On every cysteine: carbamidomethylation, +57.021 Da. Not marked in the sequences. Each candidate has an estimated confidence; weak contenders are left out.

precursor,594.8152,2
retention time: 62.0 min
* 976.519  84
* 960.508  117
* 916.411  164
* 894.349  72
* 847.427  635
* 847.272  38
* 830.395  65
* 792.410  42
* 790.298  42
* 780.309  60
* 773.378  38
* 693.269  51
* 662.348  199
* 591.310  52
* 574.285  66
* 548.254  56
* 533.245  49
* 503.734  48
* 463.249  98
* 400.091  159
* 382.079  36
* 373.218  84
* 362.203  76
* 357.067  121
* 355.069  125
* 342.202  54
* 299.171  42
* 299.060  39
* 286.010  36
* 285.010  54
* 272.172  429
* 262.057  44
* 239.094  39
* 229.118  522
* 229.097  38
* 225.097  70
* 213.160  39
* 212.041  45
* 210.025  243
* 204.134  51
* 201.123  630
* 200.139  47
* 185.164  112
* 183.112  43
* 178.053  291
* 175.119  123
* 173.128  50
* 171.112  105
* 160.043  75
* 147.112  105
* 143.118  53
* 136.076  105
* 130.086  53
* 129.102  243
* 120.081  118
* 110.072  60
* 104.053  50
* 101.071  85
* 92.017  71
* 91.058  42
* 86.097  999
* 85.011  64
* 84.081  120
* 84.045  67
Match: LDLSNNNLTGK
Reliability: high, 90%
Modifications: none; Mass error: +1.0 ppm; Matched intensity: 45%; Order not fixed by the main ion series: L1-D2, S4-T9
Marked peaks: {"86.097": "imm. L/I", "847.427": "y8", "201.123": "a2", "229.118": "b2", "129.102": "y1-H2O", "84.081": "imm. K-NH3", "960.508": "y9", "147.112": "y1", "830.395": "y8-NH3", "342.202": "b3", "130.086": "y1-NH3", "204.134": "y2"}

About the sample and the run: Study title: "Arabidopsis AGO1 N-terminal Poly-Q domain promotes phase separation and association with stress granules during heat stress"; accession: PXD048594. In terms of species, the sample is from Arabidopsis thaliana. Recorded for this sample: material: seedlings, GFP immunoprecipitate. The peptides result from digestion with trypsin. Measured on Q Exactive Plus.